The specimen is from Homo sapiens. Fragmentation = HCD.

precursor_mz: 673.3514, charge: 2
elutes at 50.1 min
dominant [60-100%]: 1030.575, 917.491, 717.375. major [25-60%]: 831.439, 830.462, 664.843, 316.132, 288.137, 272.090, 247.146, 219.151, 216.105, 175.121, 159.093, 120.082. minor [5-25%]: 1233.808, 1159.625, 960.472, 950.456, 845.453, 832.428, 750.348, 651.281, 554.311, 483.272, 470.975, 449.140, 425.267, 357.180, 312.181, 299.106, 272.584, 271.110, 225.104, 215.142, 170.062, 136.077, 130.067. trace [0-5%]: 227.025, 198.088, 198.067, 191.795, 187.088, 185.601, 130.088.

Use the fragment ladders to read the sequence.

Since the precursor at m/z 673.3514 has charge 2+, its neutral mass is 1344.688 Da.

In the y series, reading runs from the C-terminus and begins at water plus a proton (19.018):
y1 175.121: +156.103 = R
y2 312.181: +137.060 = H
y3 425.267: +113.086 = L/I
y4 554.311: +129.044 = E
y5 717.375: +163.064 = Y
y6 830.462: +113.087 = L/I
y7 917.491: +87.029 = S
y8 1030.575: +113.084 = L/I
y9 1159.625: +129.050 = E
From the final y ion to the full peptide (MH+): 186.07 = W

Assigned peptide WELSLYELHR, theoretical mass 1344.683 Da. The masses do not tell L from I, so that choice is not read from the ladders.

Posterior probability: 99%
Fragment matches: 1030.575 is y8, 917.491 is y7, 717.375 is y5, 316.132 is b2, 664.843 is precursor-NH3²⁺, 830.462 is y6, 288.137 is a2, 159.093 is W immonium, 175.121 is y1, 1159.625 is y9, 425.267 is y3, 554.311 is y4, 136.077 is Y immonium, 312.181 is y2